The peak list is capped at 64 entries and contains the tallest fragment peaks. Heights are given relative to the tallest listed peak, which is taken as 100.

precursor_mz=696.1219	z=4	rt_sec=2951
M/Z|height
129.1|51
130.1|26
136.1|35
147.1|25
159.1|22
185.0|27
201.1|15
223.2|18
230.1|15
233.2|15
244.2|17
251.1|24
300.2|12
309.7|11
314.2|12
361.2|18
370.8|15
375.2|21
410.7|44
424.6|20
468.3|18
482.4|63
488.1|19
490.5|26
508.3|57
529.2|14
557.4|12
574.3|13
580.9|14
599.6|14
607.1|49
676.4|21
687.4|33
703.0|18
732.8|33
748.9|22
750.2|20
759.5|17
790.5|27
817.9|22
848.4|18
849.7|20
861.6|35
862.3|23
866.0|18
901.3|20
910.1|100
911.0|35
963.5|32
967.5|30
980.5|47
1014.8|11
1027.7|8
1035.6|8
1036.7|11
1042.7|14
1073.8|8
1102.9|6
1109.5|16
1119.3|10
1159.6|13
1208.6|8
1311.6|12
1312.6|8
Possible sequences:
  HIQKELVDPSGLSEEQLKEIPYTK: 99%
Molecular formula: C124H201N31O41; Matched intensity: 50%; Bond coverage: 12 of 23; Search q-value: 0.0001; Residues the ladder does not order: H1-I2, Q3-E5, G11-L12, E14-K18, E19-I20, P21-T23
Ions assigned: y1 = 147.1, y4 = 508.3, y6 = 750.2, y12^2+ = 732.8, y14^2+ = 817.9, y15^2+ = 861.6, y16^2+ = 910.1, y16^3+ = 607.1, y17^2+ = 967.5, y19^2+ = 1073.8, b2 = 251.1, b6^2+ = 375.2, b7 = 848.4, b8 = 963.5, b8^2+ = 482.4, b10^2+ = 574.3, b13^2+ = 703.0, y1-H2O = 129.1, y2-H2O = 230.1, b2-H2O = 233.2, b3-H2O = 361.2, b9-H2O = 1042.7, a2 = 223.2, Y immonium = 136.1

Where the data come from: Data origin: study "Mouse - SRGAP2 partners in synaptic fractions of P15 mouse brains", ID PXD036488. Sampled organism(s): Mus musculus. Digestion was done with trypsin. Mass spectrometer Orbitrap Fusion, fragmentation HCD. Fragments were measured at unit resolution, so match them within 0.5 m/z.